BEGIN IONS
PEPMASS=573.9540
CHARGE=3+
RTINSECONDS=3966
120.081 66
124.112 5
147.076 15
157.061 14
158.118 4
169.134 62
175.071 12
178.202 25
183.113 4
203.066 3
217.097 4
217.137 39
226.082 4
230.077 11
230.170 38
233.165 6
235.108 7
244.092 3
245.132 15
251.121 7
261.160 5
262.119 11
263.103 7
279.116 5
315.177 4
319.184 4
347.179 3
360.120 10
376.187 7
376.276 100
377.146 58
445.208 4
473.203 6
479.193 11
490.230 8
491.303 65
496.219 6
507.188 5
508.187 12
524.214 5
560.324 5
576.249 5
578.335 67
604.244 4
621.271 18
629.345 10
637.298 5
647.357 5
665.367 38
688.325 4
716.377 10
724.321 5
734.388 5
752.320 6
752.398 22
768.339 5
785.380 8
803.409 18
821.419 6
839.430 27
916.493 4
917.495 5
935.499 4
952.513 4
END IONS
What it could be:
1. LMFNDFLSSSSDK[TMT6plex]	99%
Mods: a TMT 6/10/11-plex tag on K13
Calculated mass: 1718.8388 Da
Explained intensity: 74%
Bonds covered: 9 of 12
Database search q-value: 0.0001
From protein: Hydroxymethylglutaryl-CoA synthase, mitochondrial (Hmgcs2, P54869)
Precursor neutral mass: 1718.840 Da
Residues the ladder does not order: L1-M2, F3-D5
Peak annotations: 120.081 (F immonium), 147.076 (internal SS-CO), 157.061 (internal SS-H2O), 175.071 (internal SS), 203.066 (internal SD), 217.137 (a2+), 230.077 (internal ND), 230.170 (whole tag), 233.165 (internal FL-CO), 235.108 (internal DF-CO), 245.132 (b2+), 251.121 (internal MF-CO), 261.160 (internal FL), 262.119 (internal FN), 263.103 (internal DF), 279.116 (internal MF), 376.187 (internal DFL), 376.276 (y1+), 377.146 (internal FND), 490.230 (internal NDFL), 491.303 (y2+), 508.187 (internal MFND), 524.214 (internal FNDF), 560.324 (y3-H2O+), 578.335 (y3+), 604.244 (b5-NH3+), 621.271 (b5+), 647.357 (y4-H2O+), 665.367 (y4+), 734.388 (y5-H2O+), 752.398 (y5+), 768.339 (b6+), 821.419 (y6-H2O+), 839.430 (y6+), 952.513 (y7+)

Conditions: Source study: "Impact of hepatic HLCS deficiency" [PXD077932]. The sample material stems from Mus musculus. Sample conditions: run type: fraction series; material: liver; genotype: Hlcs floxed; time: 24 h fasted; tmt mix: eGFP-injected control and iCre-injected Hlcs liver knockout; fraction: 6. The enzyme used for digestion was trypsin. Instrument: Orbitrap Fusion Lumos (fragmentation by HCD).